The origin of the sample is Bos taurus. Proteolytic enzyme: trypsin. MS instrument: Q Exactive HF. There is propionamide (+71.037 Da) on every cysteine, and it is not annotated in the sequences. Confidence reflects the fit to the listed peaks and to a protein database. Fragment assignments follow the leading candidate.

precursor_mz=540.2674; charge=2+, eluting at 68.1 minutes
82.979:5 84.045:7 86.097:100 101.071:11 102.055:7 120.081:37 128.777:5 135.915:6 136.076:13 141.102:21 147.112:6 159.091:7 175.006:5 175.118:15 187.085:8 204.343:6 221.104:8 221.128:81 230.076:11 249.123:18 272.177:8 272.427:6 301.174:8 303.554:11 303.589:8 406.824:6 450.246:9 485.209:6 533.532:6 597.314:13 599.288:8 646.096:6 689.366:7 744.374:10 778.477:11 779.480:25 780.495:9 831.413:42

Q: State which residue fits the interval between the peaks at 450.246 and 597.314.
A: Subtraction gives 147.068, which matches the residue mass of phenylalanine (F) (147.068).

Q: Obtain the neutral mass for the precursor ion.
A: The value is 1078.520 Da, the product of (m/z − 1.00728) and 2.

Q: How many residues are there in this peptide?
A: 8 residues in total.

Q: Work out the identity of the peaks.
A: 84.045 -> imm Q-NH3, 101.071 -> imm Q, 120.081 -> imm F, 175.118 -> y1, 221.128 -> a2, 249.123 -> b2, 450.246 -> y3, 597.314 -> y4, 831.413 -> y6

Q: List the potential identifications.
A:
1. TFSFFFQR (99%)

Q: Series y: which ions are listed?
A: y1, y3, y4 and y6.

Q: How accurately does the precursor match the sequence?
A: The calculated value is m/z 540.2691, and the resulting error is -3.1 ppm.